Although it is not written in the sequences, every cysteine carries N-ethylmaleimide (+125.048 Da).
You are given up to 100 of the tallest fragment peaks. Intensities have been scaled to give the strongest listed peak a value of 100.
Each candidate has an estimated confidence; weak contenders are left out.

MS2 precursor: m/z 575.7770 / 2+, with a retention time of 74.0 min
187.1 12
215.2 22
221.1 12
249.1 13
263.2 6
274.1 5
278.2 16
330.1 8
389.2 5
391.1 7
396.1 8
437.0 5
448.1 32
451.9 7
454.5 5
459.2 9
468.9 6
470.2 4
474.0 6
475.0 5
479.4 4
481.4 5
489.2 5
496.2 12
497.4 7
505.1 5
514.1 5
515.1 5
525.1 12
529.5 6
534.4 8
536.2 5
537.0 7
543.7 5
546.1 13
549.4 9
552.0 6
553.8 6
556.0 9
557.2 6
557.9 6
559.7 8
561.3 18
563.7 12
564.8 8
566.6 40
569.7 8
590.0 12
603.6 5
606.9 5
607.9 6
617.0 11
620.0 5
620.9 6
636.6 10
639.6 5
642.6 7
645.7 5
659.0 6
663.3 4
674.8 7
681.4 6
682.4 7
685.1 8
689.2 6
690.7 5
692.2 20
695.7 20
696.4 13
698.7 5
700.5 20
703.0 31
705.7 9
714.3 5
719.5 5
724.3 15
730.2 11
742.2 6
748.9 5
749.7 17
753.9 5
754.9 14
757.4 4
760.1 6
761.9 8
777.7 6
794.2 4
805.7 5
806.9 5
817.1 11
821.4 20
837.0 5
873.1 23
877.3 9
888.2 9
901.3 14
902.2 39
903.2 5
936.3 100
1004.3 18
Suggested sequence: DVDEMIGIMK
Confidence: 0.99
Close rivals: nothing close
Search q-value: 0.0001; Neutral mass: 1149.539 Da; Residues whose order the peaks leave open: D1-V2
Fragment matches: 936.3 is y8; 566.6 is prec-H2O++; 448.1 is y4; 703.0 is b6; 873.1 is b8; 215.2 is b2; 821.4 is y7; 692.2 is y6; 1004.3 is b9; 561.3 is y5; 278.2 is y2; 590.0 is b5; 459.2 is b4; 685.1 is b6-H2O; 330.1 is b3; 391.1 is y3; 742.2 is b7-H2O; 760.1 is b7

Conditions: Peptides were produced with trypsin as the protease. Note that the data were acquired on Orbitrap Fusion Lumos with CID fragmentation. Fragment m/z values are accurate only to about 0.5.